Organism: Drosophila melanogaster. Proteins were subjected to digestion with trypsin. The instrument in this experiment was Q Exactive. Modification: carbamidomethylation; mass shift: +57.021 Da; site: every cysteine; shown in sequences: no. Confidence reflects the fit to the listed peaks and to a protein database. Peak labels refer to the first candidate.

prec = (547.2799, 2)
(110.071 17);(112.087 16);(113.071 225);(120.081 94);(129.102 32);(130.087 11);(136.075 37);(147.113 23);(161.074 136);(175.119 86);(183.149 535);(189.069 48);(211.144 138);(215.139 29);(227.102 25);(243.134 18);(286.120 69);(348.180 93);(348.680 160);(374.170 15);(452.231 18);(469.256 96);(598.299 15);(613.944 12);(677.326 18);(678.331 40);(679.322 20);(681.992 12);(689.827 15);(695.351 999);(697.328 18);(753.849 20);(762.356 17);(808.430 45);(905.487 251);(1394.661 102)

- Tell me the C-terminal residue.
  Arginine, symbol R.

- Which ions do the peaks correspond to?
  * 112.087 = Imm-R-NH3
* 120.081 = Imm-F
* 161.074 = a2
* 175.119 = y1
* 183.149 = int PI-CO
* 189.069 = b2
* 211.144 = int PI
* 227.102 = int PE
* 286.120 = b3
* 348.180 = y5(2+)
* 374.170 = int PEF
* 452.231 = y3-NH3
* 469.256 = y3
* 598.299 = y4
* 678.331 = y5-NH3
* 695.351 = y5
* 808.430 = y6
* 905.487 = y7

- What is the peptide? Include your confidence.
  GMPIPEFFR
Estimated probability: 0.99
Runners-up: none